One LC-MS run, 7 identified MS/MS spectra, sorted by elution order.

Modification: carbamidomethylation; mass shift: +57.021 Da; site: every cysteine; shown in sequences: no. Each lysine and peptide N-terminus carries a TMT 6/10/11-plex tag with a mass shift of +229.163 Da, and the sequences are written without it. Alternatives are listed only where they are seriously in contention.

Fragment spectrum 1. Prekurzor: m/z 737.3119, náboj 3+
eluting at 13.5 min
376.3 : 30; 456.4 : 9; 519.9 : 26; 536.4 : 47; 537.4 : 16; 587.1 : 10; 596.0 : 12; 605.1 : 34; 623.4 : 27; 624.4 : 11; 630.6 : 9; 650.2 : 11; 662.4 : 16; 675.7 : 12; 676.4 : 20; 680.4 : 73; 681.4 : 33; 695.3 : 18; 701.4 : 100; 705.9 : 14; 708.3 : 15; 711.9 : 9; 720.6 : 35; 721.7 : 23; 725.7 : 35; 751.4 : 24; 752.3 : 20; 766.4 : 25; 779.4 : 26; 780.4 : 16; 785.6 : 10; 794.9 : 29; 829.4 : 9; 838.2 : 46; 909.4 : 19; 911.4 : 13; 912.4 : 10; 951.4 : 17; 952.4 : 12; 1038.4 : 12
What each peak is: y1 +K 376.3; y2 +C 536.4; y3 +S 623.4; y4 +G 680.4; y5 +A 751.4; y6 +C 911.4; y6^2 456.4; y8^2 +CT 587.1; y9^2 +S 630.6; b4 708.3; b5 +A 779.4; b7 +GD 951.4; b8 +S 1038.4; b8^2 519.9; b14^2 838.2; y4-18 662.4; y2 iso1 537.4; y3 iso1 624.4; y4 iso1 681.4; b5 iso1 780.4; y6 iso1 912.4; b7 iso1 952.4
Peptide: CSCAAGDSCTCAGSCK 99%

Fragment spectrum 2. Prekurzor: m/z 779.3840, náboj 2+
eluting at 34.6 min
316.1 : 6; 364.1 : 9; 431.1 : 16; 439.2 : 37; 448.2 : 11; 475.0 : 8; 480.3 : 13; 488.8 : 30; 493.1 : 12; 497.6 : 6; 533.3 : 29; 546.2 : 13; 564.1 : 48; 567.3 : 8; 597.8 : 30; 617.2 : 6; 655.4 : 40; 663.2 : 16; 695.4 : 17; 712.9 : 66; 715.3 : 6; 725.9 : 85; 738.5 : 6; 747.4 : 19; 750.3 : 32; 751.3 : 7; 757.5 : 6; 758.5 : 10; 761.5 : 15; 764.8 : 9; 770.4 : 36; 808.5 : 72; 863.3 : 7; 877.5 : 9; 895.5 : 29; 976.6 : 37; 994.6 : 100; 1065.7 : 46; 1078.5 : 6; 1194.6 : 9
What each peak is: y3 +DDD 364.1; y4 +E 493.1; y5 +A 564.1; y6 +V 663.2; y7 +S 750.3; y8 +I 863.3; y10 +SQ 1078.5; b2 +HI 480.3; b3 +S 567.3; b4 +Q 695.4; b5 +I 808.5; b6 +S 895.5; b6^2 448.2; b7 +V 994.6; b8 +A 1065.7; b8^2 533.3; b9 +E 1194.6; b9^2 597.8; b10^2 +D 655.4; b11^2 +D 712.9; y5-18 546.2; b6-18 877.5; b7-18 976.6; prec-18^2 770.4; y7 iso1 751.3
Peptide: HISQISVAEDDD 99%

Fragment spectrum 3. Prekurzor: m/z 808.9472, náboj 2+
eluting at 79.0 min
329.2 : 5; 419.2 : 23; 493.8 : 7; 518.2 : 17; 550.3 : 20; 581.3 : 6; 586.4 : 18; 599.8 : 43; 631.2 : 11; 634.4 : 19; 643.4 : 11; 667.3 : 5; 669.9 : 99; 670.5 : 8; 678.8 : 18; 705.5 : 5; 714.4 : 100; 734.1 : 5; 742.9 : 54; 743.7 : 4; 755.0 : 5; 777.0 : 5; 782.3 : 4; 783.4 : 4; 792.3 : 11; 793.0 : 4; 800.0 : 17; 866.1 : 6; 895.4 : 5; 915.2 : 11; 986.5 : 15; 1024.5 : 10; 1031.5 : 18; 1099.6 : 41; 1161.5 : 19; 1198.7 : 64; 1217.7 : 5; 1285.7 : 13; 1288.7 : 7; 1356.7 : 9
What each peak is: y5 419.2; y6 +V 518.2; y7 +I 631.2; y11 1031.5; y13 +SV 1217.7; y14 +A 1288.7; b1 +V 329.2; b4 +ASV 586.4; b8 986.5; b9 +I 1099.6; b10 +V 1198.7; b11 +S 1285.7; b12 +A 1356.7; b6-18 783.4; prec-18^2 800.0
Peptide: VASVSQNAIVSAAGN 99%

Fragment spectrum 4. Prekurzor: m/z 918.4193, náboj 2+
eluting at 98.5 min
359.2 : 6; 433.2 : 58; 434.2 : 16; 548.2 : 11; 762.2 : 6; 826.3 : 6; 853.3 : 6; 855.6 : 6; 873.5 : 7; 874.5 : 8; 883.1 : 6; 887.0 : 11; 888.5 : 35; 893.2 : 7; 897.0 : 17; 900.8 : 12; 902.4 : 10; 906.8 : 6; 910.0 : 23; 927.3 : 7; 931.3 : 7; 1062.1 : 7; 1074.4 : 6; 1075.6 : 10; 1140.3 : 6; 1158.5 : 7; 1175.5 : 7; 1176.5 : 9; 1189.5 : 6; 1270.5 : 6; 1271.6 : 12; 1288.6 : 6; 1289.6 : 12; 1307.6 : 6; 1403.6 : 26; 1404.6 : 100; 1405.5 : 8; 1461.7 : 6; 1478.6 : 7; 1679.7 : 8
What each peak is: y4 433.2; y5 +N[Deamidated] 548.2; y7 +TL 762.2; b4 826.3; b5 +T 927.3; b6 +F 1074.4; b7 +T 1175.5; b8 +L 1288.6; b9 +N[Deamidated] 1403.6; b7-17 1158.5; b8-18 1270.5; b8-17 1271.6; y4 iso1 434.2
Peptide: ECCFTFTLN[Deamidated]GNSR 99%

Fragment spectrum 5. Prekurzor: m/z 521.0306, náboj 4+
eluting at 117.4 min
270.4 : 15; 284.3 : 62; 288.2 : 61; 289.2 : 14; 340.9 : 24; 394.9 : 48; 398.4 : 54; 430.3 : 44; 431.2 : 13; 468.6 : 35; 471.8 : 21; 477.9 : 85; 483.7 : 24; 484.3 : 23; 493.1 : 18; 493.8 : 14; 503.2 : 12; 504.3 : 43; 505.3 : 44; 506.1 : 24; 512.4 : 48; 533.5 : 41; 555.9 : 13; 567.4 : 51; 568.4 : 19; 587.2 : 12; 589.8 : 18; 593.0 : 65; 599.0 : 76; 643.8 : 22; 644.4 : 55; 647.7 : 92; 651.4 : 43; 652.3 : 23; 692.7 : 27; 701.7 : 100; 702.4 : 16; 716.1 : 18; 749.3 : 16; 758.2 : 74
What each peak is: y2 +LR 288.2; y4 +SE 504.3; y5 +F 651.4; y6^2 +H 394.9; y11^2 643.8; y12^2 +D 701.7; y13^2 +L 758.2; b2 +SL 430.3; b3 +H 567.4; b3^2 284.3; b4^2 +L 340.9; b5^2 +D 398.4; b7^2 +GN 483.7; b8^2 +V 533.5; b9^2 +L 589.8; b10^2 +D 647.7; b11^2 +H 716.1; b11^3 477.9; b13^3 +FS 555.9; b2 iso1 431.2; b3 iso1 568.4; y5 iso1 652.3
Peptide: SLHLDGNVLDHFSELR 99%

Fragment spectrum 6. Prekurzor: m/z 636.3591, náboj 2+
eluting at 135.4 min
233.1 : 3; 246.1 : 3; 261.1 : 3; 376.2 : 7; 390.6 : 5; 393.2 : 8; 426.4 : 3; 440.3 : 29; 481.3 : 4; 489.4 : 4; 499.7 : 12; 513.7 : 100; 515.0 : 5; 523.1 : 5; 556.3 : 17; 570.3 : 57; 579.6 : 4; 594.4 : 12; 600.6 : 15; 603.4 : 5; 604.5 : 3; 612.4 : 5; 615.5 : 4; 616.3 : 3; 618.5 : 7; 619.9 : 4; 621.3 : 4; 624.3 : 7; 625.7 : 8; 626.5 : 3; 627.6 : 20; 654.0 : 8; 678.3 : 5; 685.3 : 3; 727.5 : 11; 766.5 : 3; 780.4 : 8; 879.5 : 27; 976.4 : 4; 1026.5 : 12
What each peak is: y2 +IN 246.1; y3 +F 393.2; y5 +WV 678.3; b2 +NH 481.3; b3 +I 594.4; b4 +W 780.4; b5 +V 879.5; b5^2 440.3; b6 +F 1026.5; b6^2 513.7; b7^2 +I 570.3; y3-17 376.2; prec-18^2 627.6
Peptide: NHIWVFIN 99%

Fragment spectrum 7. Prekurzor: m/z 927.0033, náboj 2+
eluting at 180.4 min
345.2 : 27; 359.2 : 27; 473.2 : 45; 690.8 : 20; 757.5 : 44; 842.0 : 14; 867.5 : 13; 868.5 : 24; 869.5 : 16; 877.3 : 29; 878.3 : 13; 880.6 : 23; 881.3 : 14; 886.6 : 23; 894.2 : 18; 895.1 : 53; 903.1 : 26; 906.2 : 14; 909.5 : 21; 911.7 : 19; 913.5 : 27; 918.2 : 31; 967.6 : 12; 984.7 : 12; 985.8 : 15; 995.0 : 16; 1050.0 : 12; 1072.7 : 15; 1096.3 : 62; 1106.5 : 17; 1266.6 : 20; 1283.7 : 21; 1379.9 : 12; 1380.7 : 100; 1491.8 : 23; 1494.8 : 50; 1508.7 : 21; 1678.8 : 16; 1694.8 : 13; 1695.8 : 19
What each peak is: y3 +ALR 359.2; y7 757.5; y8 +E 886.6; y10 +SV 1072.7; y12 +PN 1283.7; y13 +P 1380.7; y13^2 690.8; y14 +Q 1508.7; b1 +D 345.2; b2 +Q 473.2; b10 1266.6; b11 +L 1379.9; b12 +N[Deamidated] 1494.8; b14 +AL 1678.8; y14-17 1491.8; b6 or y8-18 868.5; b7 or y9-18 967.6; prec-18^2 918.2
Peptide: DQPPNSVEGLLN[Deamidated]ALR 99%

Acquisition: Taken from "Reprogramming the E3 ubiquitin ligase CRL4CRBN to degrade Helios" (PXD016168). The material is from Homo sapiens. The sample: run type: fraction series; strain: Jurkat; material: cells; health: T-cell acute lymphoblastic leukemia cell line; time: 4 hours; tmt channels: vehicle (DMSO) x3, ALV1 1 µM, ALV2 1 µM; fraction: 3. Proteolytic enzyme: trypsin. The instrument was Orbitrap Fusion Lumos, and the fragmentation method was CID. Fragment m/z values are accurate only to about 0.5.